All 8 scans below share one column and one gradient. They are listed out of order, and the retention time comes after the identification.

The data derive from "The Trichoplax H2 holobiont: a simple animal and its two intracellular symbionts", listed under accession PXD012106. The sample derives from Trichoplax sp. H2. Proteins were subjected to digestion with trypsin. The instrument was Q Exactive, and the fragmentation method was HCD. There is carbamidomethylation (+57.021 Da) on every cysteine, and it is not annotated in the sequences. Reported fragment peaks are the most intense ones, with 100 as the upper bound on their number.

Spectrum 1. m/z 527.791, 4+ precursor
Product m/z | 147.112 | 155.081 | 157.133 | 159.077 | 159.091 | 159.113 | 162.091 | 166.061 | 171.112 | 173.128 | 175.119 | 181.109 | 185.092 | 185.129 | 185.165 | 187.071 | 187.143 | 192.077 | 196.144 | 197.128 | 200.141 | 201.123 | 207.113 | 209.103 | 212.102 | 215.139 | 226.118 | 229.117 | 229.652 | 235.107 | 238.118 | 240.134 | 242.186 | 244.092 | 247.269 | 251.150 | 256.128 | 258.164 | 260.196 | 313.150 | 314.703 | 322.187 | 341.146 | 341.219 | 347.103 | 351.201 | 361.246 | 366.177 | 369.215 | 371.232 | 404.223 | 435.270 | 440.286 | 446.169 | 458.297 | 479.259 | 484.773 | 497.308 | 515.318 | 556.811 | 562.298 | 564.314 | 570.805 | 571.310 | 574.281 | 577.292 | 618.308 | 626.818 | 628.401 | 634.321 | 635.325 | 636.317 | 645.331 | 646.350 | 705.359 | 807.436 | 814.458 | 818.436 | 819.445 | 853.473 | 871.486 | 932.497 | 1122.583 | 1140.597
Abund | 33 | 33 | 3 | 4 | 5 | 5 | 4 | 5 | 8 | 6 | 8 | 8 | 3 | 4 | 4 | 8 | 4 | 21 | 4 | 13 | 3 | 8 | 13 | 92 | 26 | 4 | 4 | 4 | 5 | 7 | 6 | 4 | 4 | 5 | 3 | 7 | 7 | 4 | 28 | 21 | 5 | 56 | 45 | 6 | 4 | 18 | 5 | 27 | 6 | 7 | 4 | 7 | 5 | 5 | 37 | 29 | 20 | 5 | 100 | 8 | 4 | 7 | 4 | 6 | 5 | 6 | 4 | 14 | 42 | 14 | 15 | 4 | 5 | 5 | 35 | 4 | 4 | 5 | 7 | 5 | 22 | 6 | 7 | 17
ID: AHIIEKDFSVPGGELGPTLK (confidence 99%)
Assigned peaks: y1 at 147.112 | internal PG at 155.081 | internal GE-CO at 159.077 | internal LG at 171.112 | a2 at 181.109 | internal GE at 187.071 | internal TL-CO at 187.143 | internal VP at 197.128 | internal FS-CO at 207.113 | b2 at 209.103 | internal PGG at 212.102 | internal TL at 215.139 | y4^2 at 229.652 | internal FS at 235.107 | internal GPT-H2O at 238.118 | y2-H2O at 242.186 | internal GGE at 244.092 | internal HI at 251.150 | internal GPT at 256.128 | y5^2 at 258.164 | y2 at 260.196 | y6^2 at 314.703 | b3 at 322.187 | internal PGGE at 341.146 | y3 at 361.246 | internal LGPT at 369.215 | b7^2 at 404.223 | b4 at 435.270 | y4-H2O at 440.286 | y4 at 458.297 | y10^2 at 484.773 | y5-H2O at 497.308 | y5 at 515.318 | b5 at 564.314 | b10^2 at 570.805 | y6 at 628.401 | b7 at 807.436 | y8 at 814.458 | y9-H2O at 853.473 | y9 at 871.486 | b10-H2O at 1122.583 | b10 at 1140.597
Eluted at 388.8 min

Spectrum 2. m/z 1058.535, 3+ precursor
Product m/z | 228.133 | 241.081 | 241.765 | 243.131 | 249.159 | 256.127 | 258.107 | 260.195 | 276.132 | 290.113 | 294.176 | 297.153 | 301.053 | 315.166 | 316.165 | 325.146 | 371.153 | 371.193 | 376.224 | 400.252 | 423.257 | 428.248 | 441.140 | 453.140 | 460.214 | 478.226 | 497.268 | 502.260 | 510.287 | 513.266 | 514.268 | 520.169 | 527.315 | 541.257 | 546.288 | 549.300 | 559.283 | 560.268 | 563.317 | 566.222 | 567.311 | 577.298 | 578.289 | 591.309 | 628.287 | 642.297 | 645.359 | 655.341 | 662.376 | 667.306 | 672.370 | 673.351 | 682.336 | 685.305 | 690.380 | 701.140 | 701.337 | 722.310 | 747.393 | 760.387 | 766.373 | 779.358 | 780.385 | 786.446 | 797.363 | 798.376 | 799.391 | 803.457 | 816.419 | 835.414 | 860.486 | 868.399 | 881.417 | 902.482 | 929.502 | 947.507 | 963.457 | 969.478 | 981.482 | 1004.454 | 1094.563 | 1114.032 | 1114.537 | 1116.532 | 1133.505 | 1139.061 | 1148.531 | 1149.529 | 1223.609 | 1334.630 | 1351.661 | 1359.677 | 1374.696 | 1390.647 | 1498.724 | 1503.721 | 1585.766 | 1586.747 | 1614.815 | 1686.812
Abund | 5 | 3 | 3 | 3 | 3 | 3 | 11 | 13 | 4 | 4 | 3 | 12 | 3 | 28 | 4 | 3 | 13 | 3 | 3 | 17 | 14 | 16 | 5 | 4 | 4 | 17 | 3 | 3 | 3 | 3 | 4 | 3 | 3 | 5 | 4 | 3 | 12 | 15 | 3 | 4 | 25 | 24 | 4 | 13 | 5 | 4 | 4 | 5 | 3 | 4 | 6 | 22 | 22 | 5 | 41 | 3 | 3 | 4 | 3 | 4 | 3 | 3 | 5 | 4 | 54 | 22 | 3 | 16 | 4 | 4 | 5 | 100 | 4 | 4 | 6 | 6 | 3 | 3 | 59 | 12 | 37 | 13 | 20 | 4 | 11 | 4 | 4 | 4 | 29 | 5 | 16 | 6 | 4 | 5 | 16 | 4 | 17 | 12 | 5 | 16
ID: ISNIYVLGSPTGDGITSFQELLADDGSYLK (confidence 99%)
Assigned peaks: internal NI at 228.133 | internal EL at 243.131 | internal PTG at 256.127 | internal QE at 258.107 | y2 at 260.195 | internal FQ at 276.132 | b3-H2O at 297.153 | b3 at 315.166 | internal PTGD at 371.153 | internal IYV at 376.224 | a4 at 400.252 | y3 at 423.257 | b4 at 428.248 | internal SNIY at 478.226 | y4 at 510.287 | internal PTGDGI at 541.257 | y5-H2O at 549.300 | a5 at 563.317 | y5 at 567.311 | b5 at 591.309 | b6-H2O at 672.370 | b6-NH3 at 673.351 | y6 at 682.336 | b6 at 690.380 | y7-H2O at 779.358 | y7 at 797.363 | b7 at 803.457 | b8 at 860.486 | y8 at 868.399 | b9-H2O at 929.502 | b9 at 947.507 | y9 at 981.482 | y10 at 1094.563 | y21^2 at 1114.032 | y21^2 13C at 1114.537 | y22-H2O^2 at 1148.531 | y11 at 1223.609 | y12-NH3 at 1334.630 | y12 at 1351.661 | b14 at 1374.696 | y13 at 1498.724 | y14 at 1585.766 | y15 at 1686.812
Eluted at 414.1 min

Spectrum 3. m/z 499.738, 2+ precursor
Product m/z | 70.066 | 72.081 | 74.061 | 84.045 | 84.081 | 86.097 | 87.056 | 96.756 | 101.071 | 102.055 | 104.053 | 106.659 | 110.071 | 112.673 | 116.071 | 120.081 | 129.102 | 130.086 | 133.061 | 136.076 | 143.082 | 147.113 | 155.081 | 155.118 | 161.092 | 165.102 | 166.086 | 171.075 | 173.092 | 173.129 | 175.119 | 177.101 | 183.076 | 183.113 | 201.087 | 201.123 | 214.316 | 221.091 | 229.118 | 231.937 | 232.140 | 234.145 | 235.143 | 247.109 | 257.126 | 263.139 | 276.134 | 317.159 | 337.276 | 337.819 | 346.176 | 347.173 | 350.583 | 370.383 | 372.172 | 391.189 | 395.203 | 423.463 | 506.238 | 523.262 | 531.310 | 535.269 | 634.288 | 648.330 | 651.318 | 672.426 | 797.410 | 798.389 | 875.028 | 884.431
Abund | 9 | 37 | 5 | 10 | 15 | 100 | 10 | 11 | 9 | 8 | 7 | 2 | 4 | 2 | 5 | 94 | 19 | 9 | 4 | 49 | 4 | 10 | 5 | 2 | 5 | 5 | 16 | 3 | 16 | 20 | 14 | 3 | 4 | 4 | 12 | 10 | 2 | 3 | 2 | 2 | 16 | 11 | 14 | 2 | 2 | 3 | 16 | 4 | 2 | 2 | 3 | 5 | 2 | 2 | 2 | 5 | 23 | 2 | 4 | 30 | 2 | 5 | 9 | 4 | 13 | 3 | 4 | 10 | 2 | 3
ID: EAFQQYGR (confidence 99%)
Assigned peaks: imm(E-H2O) at 84.045 | imm(Q) at 101.071 | a1 at 102.055 | imm(F) at 120.081 | imm(Y) at 136.076 | a2 at 173.092 | y1 at 175.119 | b2-H2O at 183.076 | b2 at 201.087 | internal YG at 221.091 | y2 at 232.140 | internal QQ at 257.126 | internal FQ at 276.134 | internal AFQ at 347.173 | y6-NH3^2 at 391.189 | y3 at 395.203 | y4-NH3 at 506.238 | y4 at 523.262 | y5-NH3 at 634.288 | y5 at 651.318 | y6 at 798.389
Eluted at 63.9 min

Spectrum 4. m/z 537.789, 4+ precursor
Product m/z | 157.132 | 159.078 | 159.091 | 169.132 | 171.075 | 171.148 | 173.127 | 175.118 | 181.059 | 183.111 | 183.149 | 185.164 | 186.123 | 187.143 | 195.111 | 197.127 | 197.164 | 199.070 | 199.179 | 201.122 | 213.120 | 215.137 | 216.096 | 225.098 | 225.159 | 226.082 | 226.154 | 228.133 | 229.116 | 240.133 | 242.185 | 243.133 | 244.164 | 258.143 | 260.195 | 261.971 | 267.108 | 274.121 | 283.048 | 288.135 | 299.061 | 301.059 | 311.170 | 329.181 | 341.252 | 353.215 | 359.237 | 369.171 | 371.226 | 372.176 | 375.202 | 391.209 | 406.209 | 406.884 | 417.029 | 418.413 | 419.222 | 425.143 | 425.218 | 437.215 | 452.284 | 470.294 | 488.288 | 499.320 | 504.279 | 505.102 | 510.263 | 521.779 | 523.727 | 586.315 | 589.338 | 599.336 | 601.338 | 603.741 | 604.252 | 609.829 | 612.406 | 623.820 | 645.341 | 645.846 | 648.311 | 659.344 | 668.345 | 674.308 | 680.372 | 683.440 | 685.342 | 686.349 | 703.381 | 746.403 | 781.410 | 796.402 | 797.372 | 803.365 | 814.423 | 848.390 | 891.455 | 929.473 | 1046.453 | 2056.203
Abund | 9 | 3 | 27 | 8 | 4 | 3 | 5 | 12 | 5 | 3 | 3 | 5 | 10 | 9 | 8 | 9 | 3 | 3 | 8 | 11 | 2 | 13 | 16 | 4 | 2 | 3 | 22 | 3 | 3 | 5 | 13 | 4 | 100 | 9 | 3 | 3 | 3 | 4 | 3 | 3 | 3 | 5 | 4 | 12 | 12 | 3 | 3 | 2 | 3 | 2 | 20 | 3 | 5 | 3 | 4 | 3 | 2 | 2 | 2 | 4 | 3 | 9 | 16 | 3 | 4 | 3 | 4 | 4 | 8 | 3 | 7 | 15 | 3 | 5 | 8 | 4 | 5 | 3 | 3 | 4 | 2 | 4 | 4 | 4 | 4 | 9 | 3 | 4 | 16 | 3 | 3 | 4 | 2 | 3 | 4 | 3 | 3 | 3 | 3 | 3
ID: KLVEEFGKEWAQNTLMPK (confidence 90%)
Assigned peaks: imm(W) at 159.091 | b2-NH3 at 225.159 | y2-H2O at 226.154 | b2 at 242.185 | y2 at 244.164 | internal NTL-H2O at 311.170 | internal NTL at 329.181 | b3 at 341.252 | y3 at 375.202 | b4-H2O at 452.284 | b4 at 470.294 | y4 at 488.288 | b9-H2O^2 at 521.779 | y5 at 589.338 | b5 at 599.336 | b10^2 at 623.820 | b11^2 at 659.344 | y6-NH3 at 686.349 | y6 at 703.381 | b6 at 746.403
Eluted at 404.9 min

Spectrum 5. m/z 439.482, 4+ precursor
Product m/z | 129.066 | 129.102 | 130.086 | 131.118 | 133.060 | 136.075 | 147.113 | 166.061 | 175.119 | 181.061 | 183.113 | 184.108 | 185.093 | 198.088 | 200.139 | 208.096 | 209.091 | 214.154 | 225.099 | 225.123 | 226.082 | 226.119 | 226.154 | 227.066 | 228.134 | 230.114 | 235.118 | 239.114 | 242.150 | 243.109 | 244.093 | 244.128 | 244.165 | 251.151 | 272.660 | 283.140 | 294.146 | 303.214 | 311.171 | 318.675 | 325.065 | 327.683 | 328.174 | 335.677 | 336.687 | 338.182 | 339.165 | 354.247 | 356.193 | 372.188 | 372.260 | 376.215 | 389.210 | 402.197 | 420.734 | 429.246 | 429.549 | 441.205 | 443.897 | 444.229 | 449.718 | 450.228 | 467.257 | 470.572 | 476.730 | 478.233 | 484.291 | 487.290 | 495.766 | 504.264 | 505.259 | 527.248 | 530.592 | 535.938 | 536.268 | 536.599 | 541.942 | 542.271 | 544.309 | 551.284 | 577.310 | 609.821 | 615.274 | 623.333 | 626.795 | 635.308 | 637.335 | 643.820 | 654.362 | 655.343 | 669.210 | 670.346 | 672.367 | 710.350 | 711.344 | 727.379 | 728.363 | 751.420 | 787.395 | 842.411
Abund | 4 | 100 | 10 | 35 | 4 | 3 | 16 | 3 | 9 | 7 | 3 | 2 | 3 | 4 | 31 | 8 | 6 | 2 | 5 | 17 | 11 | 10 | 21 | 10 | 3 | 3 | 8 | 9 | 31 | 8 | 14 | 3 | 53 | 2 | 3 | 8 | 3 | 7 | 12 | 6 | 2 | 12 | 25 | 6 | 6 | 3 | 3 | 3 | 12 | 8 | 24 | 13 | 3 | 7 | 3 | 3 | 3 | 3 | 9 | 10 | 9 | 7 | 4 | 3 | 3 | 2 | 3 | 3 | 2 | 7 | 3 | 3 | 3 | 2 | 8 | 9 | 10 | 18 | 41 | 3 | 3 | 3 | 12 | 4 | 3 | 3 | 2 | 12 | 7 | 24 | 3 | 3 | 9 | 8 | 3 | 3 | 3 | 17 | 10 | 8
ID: LQNIKQDQDQGDKPK (confidence 99%)
Assigned peaks: y1-H2O at 129.102 | y1-NH3 at 130.086 | y1 at 147.113 | a2 at 214.154 | b2-NH3 at 225.123 | y2-H2O at 226.154 | b2 at 242.150 | y2 at 244.165 | y5^2 at 272.660 | y6-H2O^2 at 327.683 | y6-NH3^2 at 328.174 | y6^2 at 336.687 | b3-H2O at 338.182 | b3-NH3 at 339.165 | y3-H2O at 354.247 | b3 at 356.193 | internal KQD at 372.188 | y3 at 372.260 | b7^2 at 420.734 | y11^3 at 429.549 | y8-NH3^2 at 449.718 | internal QNIK at 484.291 | y4 at 487.290 | y13^3 at 505.259 | b9^2 at 542.271 | y5 at 544.309 | y11-NH3^2 at 635.308 | y11^2 at 643.820 | y6-H2O at 654.362 | y6-NH3 at 655.343 | y6 at 672.367 | y7 at 787.395
Eluted at 37.9 min

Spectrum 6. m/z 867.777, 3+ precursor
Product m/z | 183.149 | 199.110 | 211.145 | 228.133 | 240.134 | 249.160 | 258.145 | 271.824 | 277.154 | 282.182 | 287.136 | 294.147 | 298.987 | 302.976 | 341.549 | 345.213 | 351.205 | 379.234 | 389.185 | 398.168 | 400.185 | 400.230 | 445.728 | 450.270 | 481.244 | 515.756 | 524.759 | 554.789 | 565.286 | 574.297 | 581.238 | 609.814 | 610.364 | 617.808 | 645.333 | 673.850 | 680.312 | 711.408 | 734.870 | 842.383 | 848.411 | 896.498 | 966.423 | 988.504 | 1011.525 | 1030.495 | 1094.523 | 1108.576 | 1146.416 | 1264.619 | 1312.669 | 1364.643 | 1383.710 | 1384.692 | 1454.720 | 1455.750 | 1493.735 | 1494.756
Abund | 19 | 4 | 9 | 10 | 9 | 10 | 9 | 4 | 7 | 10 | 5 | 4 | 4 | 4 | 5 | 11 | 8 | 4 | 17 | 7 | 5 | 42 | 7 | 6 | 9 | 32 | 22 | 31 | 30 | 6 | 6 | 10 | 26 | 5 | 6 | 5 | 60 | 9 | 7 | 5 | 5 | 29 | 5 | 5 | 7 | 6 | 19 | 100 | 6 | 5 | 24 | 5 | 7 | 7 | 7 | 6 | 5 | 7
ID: NNHSQVPIASVAAGFPDGQTPLPQR (confidence 99%)
Assigned peaks: internal PI-CO at 183.149 | internal PI at 211.145 | internal QV at 228.133 | internal ASV-H2O at 240.134 | internal ASV at 258.145 | internal PIA at 282.182 | internal GQT at 287.136 | b7^2 at 389.185 | internal PDGQ at 398.168 | y3 at 400.230 | b8^2 at 445.728 | b9^2 at 481.244 | b10-H2O^2 at 515.756 | b10^2 at 524.759 | y10^2 at 554.789 | b11-H2O^2 at 565.286 | b11^2 at 574.297 | b5 at 581.238 | b12^2 at 609.814 | y5 at 610.364 | b13^2 at 645.333 | b14^2 at 673.850 | b6 at 680.312 | y6 at 711.408 | y8 at 896.498 | y9 at 1011.525 | b10-H2O at 1030.495 | y10 at 1108.576 | y12 at 1312.669 | y13 at 1383.710 | y14 at 1454.720 | b15 at 1493.735
Eluted at 219.4 min

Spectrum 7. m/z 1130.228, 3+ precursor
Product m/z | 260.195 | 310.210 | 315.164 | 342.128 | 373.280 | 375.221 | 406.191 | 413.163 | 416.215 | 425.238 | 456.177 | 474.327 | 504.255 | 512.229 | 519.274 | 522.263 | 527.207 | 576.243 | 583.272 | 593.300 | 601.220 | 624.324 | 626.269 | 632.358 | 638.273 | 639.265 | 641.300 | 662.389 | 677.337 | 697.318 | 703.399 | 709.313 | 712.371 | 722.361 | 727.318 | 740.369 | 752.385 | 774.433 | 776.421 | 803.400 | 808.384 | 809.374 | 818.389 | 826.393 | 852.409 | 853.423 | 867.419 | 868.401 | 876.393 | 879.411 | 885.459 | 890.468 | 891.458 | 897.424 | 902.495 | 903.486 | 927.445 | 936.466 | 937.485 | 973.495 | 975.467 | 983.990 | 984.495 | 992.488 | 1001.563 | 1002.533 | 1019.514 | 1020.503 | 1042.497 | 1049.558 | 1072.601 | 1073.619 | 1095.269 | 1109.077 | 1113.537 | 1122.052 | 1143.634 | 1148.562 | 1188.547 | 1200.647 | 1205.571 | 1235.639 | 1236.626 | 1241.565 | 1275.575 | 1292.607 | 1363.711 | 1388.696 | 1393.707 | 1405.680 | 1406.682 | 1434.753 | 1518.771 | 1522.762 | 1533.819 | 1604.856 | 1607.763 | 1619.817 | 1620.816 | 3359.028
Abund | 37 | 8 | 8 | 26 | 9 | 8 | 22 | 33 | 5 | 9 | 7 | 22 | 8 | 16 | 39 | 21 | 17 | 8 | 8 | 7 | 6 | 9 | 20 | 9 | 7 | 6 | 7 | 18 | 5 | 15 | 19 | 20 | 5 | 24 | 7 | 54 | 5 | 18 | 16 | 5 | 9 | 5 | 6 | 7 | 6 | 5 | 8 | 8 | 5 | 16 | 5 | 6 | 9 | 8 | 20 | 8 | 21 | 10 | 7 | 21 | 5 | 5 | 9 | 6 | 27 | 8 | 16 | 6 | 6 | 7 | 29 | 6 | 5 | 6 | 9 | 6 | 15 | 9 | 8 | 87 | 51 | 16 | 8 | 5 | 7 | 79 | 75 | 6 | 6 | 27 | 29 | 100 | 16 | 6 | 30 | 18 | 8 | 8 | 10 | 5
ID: FAPSHTVPVLDAQQDYTLISGEENNGMTILK (confidence 99%)
Assigned peaks: y2 at 260.195 | internal PVL at 310.210 | y3 at 373.280 | internal PVLD at 425.238 | y4 at 474.327 | internal PSHTV at 522.263 | b6 at 641.300 | y6 at 662.389 | a7 at 712.371 | b7-H2O at 722.361 | b7 at 740.369 | y7 at 776.421 | y8 at 890.468 | b17-NH3^2 at 927.445 | b18-NH3^2 at 983.990 | b18-NH3^2 13C at 984.495 | b18^2 at 992.488 | y9 at 1019.514 | b10 at 1049.558 | y10 at 1148.562 | y11-NH3 at 1188.547 | y11 at 1205.571 | b12 at 1235.639 | b23-NH3^2 at 1241.565 | y12-NH3 at 1275.575 | y12 at 1292.607 | b13 at 1363.711 | y13 at 1405.680 | y13 13C at 1406.682 | y14 at 1518.771 | y15 at 1619.817 | y15 13C at 1620.816
Eluted at 400.4 min

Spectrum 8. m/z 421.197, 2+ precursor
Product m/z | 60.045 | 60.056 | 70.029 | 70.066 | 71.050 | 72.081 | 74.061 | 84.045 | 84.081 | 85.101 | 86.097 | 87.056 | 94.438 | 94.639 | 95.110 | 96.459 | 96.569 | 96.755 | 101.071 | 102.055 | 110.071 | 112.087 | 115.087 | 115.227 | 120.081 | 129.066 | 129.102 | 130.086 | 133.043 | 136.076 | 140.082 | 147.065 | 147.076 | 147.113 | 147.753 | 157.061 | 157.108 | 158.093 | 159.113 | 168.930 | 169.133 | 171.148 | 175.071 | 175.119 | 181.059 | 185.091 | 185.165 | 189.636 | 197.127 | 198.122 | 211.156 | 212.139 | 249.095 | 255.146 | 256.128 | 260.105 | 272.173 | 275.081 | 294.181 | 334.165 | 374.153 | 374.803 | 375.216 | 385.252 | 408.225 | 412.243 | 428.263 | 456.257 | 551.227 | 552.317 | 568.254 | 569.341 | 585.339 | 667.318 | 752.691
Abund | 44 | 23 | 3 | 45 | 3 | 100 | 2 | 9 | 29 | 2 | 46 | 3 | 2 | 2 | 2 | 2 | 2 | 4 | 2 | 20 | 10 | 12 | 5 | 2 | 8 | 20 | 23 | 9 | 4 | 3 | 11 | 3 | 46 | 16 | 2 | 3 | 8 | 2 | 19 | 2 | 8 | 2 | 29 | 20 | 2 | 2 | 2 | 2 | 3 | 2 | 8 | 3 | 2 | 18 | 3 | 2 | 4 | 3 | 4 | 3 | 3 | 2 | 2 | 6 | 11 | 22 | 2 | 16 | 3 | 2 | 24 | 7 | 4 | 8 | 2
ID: SSVCNFK (confidence 99%)
Assigned peaks: a1 at 60.045 | imm(V) at 72.081 | imm(K-NH3) at 84.081 | imm(N) at 87.056 | imm(F) at 120.081 | y1-H2O at 129.102 | y1-NH3 at 130.086 | imm(C(cam)) at 133.043 | a2 at 147.076 | y1 at 147.113 | b2-H2O at 157.061 | b2 at 175.071 | b3-H2O at 256.128 | y2 at 294.181 | y5^2 at 334.165 | y3 at 408.225 | y4-NH3 at 551.227 | y4 at 568.254 | y5 at 667.318
Eluted at 48.3 min